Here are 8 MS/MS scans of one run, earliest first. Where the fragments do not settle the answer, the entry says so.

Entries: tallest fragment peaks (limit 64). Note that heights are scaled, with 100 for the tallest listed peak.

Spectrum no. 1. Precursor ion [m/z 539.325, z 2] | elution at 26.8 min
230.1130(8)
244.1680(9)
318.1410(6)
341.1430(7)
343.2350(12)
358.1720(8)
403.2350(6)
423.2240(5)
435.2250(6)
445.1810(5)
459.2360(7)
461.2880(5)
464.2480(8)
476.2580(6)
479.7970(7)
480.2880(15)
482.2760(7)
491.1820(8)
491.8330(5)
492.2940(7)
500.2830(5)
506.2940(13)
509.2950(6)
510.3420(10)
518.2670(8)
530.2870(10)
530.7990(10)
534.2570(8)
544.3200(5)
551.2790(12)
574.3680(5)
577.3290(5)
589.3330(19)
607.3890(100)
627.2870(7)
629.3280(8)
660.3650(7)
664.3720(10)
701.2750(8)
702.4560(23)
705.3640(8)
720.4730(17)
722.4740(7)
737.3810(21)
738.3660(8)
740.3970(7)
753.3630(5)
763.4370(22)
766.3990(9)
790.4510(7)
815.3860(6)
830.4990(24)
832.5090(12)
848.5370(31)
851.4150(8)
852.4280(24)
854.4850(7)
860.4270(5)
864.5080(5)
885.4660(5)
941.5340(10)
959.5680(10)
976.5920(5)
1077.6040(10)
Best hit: TQQLPHLLK (0.99)
Modifications: none
Molecular formula: C49H84N14O13
Theoretical neutral mass: 1076.6342 Da
Cleavages seen: 6 of 8
From protein: Protein S100-A13 (S100A13, Q99584)
Stretches of unproven order: L7-K9
Interpreted peaks:
230.1130(8) "b2"
244.1680(9) "unknown"
318.1410(6) "unknown"
341.1430(7) "b3-17"
343.2350(12) "unknown"
358.1720(8) "b3"
403.2350(6) "unknown"
423.2240(5) "unknown"
435.2250(6) "unknown"
445.1810(5) "unknown"
459.2360(7) "unknown"
461.2880(5) "int. LPHL"
464.2480(8) "unknown"
476.2580(6) "int. QLPH"
479.7970(7) "unknown"
480.2880(15) "y8-17(2+)"
482.2760(7) "unknown"
491.1820(8) "unknown"
491.8330(5) "unknown"
492.2940(7) "unknown"
500.2830(5) "unknown"
506.2940(13) "unknown"
509.2950(6) "unknown"
510.3420(10) "y4"
518.2670(8) "unknown"
530.2870(10) "unknown"
530.7990(10) "unknown"
534.2570(8) "unknown"
544.3200(5) "unknown"
551.2790(12) "b5-17"
574.3680(5) "unknown"
577.3290(5) "unknown"
589.3330(19) "unknown"
607.3890(100) "y5"
627.2870(7) "unknown"
629.3280(8) "unknown"
660.3650(7) "unknown"
664.3720(10) "unknown"
701.2750(8) "unknown"
702.4560(23) "unknown"
705.3640(8) "b6"
720.4730(17) "y6"
722.4740(7) "unknown"
737.3810(21) "unknown"
738.3660(8) "unknown"
740.3970(7) "unknown"
753.3630(5) "unknown"
763.4370(22) "unknown"
766.3990(9) "unknown"
790.4510(7) "unknown"
815.3860(6) "unknown"
830.4990(24) "unknown"
832.5090(12) "unknown"
848.5370(31) "y7"
851.4150(8) "unknown"
852.4280(24) "unknown"
854.4850(7) "unknown"
860.4270(5) "unknown"
864.5080(5) "unknown"
885.4660(5) "unknown"
941.5340(10) "unknown"
959.5680(10) "y8-17"
976.5920(5) "y8"
1077.6040(10) "unknown"

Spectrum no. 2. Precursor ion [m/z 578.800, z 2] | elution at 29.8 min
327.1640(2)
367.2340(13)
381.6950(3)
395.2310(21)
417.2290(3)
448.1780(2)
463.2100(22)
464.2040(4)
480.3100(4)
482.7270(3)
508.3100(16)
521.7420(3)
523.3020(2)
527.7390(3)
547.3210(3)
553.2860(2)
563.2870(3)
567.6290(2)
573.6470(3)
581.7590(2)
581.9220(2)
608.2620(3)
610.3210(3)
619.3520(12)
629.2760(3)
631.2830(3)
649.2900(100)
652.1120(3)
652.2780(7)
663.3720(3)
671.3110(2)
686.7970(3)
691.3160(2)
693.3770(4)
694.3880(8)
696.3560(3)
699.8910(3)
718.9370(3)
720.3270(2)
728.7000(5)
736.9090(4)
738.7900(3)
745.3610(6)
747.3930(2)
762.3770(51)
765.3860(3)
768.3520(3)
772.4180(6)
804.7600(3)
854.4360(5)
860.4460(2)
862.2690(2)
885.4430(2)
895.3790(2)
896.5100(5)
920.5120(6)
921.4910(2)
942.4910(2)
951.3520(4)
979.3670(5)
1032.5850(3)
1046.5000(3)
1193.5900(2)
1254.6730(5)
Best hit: [-18.0106]-EGLLLWC[+57.0215]QR (0.30) or other (0.70)
Interpreted peaks:
327.1640(2) "unknown"
367.2340(13) "a4"
381.6950(3) "y5(2+)"
395.2310(21) "b4"
417.2290(3) "unknown"
448.1780(2) "unknown"
463.2100(22) "y3"
464.2040(4) "unknown"
480.3100(4) "unknown"
482.7270(3) "unknown"
508.3100(16) "b5"
521.7420(3) "unknown"
523.3020(2) "unknown"
527.7390(3) "unknown"
547.3210(3) "unknown"
553.2860(2) "unknown"
563.2870(3) "unknown"
567.6290(2) "unknown"
573.6470(3) "unknown"
581.7590(2) "unknown"
581.9220(2) "unknown"
608.2620(3) "unknown"
610.3210(3) "unknown"
619.3520(12) "unknown"
629.2760(3) "unknown"
631.2830(3) "y4-18"
649.2900(100) "y4"
652.1120(3) "unknown"
652.2780(7) "unknown"
663.3720(3) "unknown"
671.3110(2) "unknown"
686.7970(3) "unknown"
691.3160(2) "unknown"
693.3770(4) "unknown"
694.3880(8) "b6"
696.3560(3) "unknown"
699.8910(3) "unknown"
718.9370(3) "unknown"
720.3270(2) "unknown"
728.7000(5) "unknown"
736.9090(4) "unknown"
738.7900(3) "unknown"
745.3610(6) "unknown"
747.3930(2) "unknown"
762.3770(51) "y5"
765.3860(3) "unknown"
768.3520(3) "unknown"
772.4180(6) "unknown"
804.7600(3) "unknown"
854.4360(5) "b7"
860.4460(2) "unknown"
862.2690(2) "unknown"
885.4430(2) "unknown"
895.3790(2) "unknown"
896.5100(5) "unknown"
920.5120(6) "unknown"
921.4910(2) "unknown"
942.4910(2) "unknown"
951.3520(4) "unknown"
979.3670(5) "unknown"
1032.5850(3) "unknown"
1046.5000(3) "unknown"
1193.5900(2) "unknown"
1254.6730(5) "unknown"

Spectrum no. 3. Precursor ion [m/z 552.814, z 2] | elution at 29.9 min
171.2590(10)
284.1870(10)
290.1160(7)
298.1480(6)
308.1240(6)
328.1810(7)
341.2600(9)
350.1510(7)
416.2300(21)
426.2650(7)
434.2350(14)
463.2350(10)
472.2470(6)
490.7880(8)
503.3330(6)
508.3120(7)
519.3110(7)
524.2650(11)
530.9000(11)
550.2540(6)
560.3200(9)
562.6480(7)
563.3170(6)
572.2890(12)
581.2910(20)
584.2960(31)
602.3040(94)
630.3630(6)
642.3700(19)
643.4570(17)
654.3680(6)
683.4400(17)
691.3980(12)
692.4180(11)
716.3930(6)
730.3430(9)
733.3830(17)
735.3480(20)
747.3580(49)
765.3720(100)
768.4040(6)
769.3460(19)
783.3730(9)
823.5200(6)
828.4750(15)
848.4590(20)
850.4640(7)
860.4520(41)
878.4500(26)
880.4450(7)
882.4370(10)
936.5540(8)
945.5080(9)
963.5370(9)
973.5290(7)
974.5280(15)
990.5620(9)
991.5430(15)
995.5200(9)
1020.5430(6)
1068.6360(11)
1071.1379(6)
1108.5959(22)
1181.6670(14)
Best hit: unassigned

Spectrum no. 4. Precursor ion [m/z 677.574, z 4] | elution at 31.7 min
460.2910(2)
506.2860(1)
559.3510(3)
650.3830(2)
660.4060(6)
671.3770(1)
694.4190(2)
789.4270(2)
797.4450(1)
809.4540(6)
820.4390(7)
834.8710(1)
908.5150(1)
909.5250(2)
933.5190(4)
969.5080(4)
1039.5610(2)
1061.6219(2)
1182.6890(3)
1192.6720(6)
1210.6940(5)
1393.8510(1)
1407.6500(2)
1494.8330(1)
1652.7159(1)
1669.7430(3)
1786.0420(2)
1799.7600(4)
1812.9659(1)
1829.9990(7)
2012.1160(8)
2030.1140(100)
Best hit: LVRPEVDVMC[+57.0215]TAFH[+57.0215]DNEETFLK (0.15) or LVRPEVDVMC[+57.0215]TAFHDNE[+57.0215]ETFLK (0.05) or LVRPEVDVMC[+57.0215]TAFHDNEE[+57.0215]TFLK (0.05) or LVRPEVDVMC[+57.0215]TAFHD[+57.0215]NEETFLK (0.05) or other (0.70)
Interpreted peaks, assuming the first:
460.2910(2) "unknown"
506.2860(1) "unknown"
559.3510(3) "unknown"
650.3830(2) "unknown"
660.4060(6) "unknown"
671.3770(1) "unknown"
694.4190(2) "b6"
789.4270(2) "unknown"
797.4450(1) "unknown"
809.4540(6) "b7"
820.4390(7) "unknown"
834.8710(1) "y13(2+)"
908.5150(1) "b8"
909.5250(2) "unknown"
933.5190(4) "unknown"
969.5080(4) "unknown"
1039.5610(2) "b9"
1061.6219(2) "unknown"
1182.6890(3) "unknown"
1192.6720(6) "unknown"
1210.6940(5) "unknown"
1393.8510(1) "unknown"
1407.6500(2) "y11"
1494.8330(1) "unknown"
1652.7159(1) "unknown"
1669.7430(3) "unknown"
1786.0420(2) "unknown"
1799.7600(4) "y14"
1812.9659(1) "unknown"
1829.9990(7) "unknown"
2012.1160(8) "unknown"
2030.1140(100) "unknown"

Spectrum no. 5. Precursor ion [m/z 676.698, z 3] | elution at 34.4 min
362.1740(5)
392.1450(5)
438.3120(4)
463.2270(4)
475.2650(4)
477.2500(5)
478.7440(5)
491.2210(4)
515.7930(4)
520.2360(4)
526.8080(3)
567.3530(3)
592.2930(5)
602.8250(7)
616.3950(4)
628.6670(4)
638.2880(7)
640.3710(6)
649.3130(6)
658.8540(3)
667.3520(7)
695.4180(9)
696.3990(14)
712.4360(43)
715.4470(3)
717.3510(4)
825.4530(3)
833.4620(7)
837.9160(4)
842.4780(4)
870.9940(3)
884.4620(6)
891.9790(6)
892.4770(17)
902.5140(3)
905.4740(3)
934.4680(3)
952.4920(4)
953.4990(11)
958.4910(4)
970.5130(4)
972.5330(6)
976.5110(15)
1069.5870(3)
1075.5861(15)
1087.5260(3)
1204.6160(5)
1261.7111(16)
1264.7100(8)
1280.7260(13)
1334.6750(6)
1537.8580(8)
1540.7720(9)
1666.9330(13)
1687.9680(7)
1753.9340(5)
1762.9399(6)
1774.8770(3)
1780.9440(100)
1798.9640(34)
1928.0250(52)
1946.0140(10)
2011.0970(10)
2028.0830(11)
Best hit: no confident match

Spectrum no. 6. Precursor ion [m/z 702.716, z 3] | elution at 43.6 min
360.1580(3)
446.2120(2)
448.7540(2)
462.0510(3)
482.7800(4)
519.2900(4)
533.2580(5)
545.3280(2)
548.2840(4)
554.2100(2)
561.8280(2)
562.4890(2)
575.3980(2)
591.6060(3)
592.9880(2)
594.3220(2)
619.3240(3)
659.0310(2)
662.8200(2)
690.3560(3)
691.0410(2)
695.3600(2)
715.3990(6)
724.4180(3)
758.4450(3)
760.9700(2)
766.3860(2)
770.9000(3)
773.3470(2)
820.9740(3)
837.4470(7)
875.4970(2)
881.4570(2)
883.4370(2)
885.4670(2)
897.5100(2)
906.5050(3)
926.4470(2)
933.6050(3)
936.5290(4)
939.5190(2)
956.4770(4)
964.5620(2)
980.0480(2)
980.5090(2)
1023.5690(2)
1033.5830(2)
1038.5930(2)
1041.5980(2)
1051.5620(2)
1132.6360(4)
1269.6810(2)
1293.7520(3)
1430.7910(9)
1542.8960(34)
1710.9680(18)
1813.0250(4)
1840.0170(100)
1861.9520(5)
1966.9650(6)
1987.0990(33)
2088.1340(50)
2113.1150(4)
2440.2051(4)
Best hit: LLSHC[+57.0215]LLVTLAAHLPAEFT (0.98)
Modifications: carbamidomethylation on C5
Molecular formula: C97H156N24O26S
Theoretical neutral mass: 2105.1343 Da
Cleavages seen: 9 of 18
From protein: Hemoglobin subunit alpha (HBA1, P69905)
Stretches of unproven order: L1-L7, A11-H13, P15-A16
Interpreted peaks:
360.1580(3) "unknown"
446.2120(2) "unknown"
448.7540(2) "unknown"
462.0510(3) "unknown"
482.7800(4) "unknown"
519.2900(4) "b9(2+)"
533.2580(5) "unknown"
545.3280(2) "unknown"
548.2840(4) "unknown"
554.2100(2) "unknown"
561.8280(2) "unknown"
562.4890(2) "unknown"
575.3980(2) "unknown"
591.6060(3) "unknown"
592.9880(2) "unknown"
594.3220(2) "unknown"
619.3240(3) "unknown"
659.0310(2) "unknown"
662.8200(2) "unknown"
690.3560(3) "unknown"
691.0410(2) "unknown"
695.3600(2) "unknown"
715.3990(6) "b13(2+)"
724.4180(3) "unknown"
758.4450(3) "unknown"
760.9700(2) "unknown"
766.3860(2) "unknown"
770.9000(3) "unknown"
773.3470(2) "unknown"
820.9740(3) "unknown"
837.4470(7) "unknown"
875.4970(2) "unknown"
881.4570(2) "unknown"
883.4370(2) "unknown"
885.4670(2) "unknown"
897.5100(2) "unknown"
906.5050(3) "unknown"
926.4470(2) "unknown"
933.6050(3) "unknown"
936.5290(4) "b8"
939.5190(2) "unknown"
956.4770(4) "y9"
964.5620(2) "unknown"
980.0480(2) "unknown"
980.5090(2) "unknown"
1023.5690(2) "unknown"
1033.5830(2) "unknown"
1038.5930(2) "unknown"
1041.5980(2) "unknown"
1051.5620(2) "y10-18"
1132.6360(4) "b10-18"
1269.6810(2) "y12"
1293.7520(3) "unknown"
1430.7910(9) "unknown"
1542.8960(34) "b14"
1710.9680(18) "b16"
1813.0250(4) "unknown"
1840.0170(100) "b17"
1861.9520(5) "y17-18"
1966.9650(6) "unknown"
1987.0990(33) "b18"
2088.1340(50) "unknown"
2113.1150(4) "unknown"
2440.2051(4) "unknown"

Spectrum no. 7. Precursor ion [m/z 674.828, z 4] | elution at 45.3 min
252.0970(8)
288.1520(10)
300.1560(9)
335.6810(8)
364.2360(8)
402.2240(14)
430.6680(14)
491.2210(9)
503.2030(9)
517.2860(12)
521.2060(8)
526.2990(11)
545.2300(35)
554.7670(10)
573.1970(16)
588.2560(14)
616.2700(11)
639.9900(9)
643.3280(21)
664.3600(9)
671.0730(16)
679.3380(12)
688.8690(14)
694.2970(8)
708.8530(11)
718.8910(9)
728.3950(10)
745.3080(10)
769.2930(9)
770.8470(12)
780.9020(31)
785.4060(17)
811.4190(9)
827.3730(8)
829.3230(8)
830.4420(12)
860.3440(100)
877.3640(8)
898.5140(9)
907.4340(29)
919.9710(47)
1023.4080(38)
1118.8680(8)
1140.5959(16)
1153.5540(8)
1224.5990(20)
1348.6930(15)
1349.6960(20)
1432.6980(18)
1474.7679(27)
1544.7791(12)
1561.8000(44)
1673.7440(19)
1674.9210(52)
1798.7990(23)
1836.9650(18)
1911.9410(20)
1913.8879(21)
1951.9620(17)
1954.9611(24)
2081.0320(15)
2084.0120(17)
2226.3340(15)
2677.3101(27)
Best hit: not identified

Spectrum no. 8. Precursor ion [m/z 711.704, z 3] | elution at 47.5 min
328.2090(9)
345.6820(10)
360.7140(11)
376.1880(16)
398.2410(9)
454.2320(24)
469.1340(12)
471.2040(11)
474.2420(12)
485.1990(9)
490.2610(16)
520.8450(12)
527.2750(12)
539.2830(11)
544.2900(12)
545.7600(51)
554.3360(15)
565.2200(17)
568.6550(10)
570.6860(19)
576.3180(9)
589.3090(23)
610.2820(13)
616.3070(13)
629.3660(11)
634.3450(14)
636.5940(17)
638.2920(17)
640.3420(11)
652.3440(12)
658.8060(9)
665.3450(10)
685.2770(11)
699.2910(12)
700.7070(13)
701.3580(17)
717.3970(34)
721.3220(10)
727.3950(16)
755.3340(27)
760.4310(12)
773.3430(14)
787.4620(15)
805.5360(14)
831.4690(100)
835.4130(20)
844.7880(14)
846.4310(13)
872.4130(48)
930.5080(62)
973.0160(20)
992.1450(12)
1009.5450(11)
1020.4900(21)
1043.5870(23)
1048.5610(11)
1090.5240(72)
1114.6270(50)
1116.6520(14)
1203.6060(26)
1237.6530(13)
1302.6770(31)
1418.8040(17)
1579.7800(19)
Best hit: [+43.0058]-ELDRDTVFALVNYIFFK (0.75) or other (0.25)
Interpreted peaks:
328.2090(9) "unknown"
345.6820(10) "unknown"
360.7140(11) "unknown"
376.1880(16) "unknown"
398.2410(9) "int. ALVN"
454.2320(24) "unknown"
469.1340(12) "unknown"
471.2040(11) "unknown"
474.2420(12) "unknown"
485.1990(9) "unknown"
490.2610(16) "unknown"
520.8450(12) "unknown"
527.2750(12) "unknown"
539.2830(11) "unknown"
544.2900(12) "unknown"
545.7600(51) "b9(2+)"
554.3360(15) "y4"
565.2200(17) "unknown"
568.6550(10) "unknown"
570.6860(19) "unknown"
576.3180(9) "unknown"
589.3090(23) "unknown"
610.2820(13) "unknown"
616.3070(13) "unknown"
629.3660(11) "unknown"
634.3450(14) "unknown"
636.5940(17) "unknown"
638.2920(17) "unknown"
640.3420(11) "unknown"
652.3440(12) "unknown"
658.8060(9) "unknown"
665.3450(10) "unknown"
685.2770(11) "unknown"
699.2910(12) "unknown"
700.7070(13) "unknown"
701.3580(17) "unknown"
717.3970(34) "y5"
721.3220(10) "unknown"
727.3950(16) "unknown"
755.3340(27) "b6-18"
760.4310(12) "unknown"
773.3430(14) "b6"
787.4620(15) "unknown"
805.5360(14) "unknown"
831.4690(100) "unknown"
835.4130(20) "unknown"
844.7880(14) "unknown"
846.4310(13) "unknown"
872.4130(48) "b7"
930.5080(62) "y7"
973.0160(20) "unknown"
992.1450(12) "unknown"
1009.5450(11) "unknown"
1020.4900(21) "unknown"
1043.5870(23) "y8"
1048.5610(11) "unknown"
1090.5240(72) "b9"
1114.6270(50) "y9"
1116.6520(14) "unknown"
1203.6060(26) "b10"
1237.6530(13) "unknown"
1302.6770(31) "b11"
1418.8040(17) "unknown"
1579.7800(19) "b13"

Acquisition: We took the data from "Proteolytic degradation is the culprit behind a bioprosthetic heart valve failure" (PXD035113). Sample origin: Homo sapiens. Enzyme: trypsin. These spectra were measured on maXis.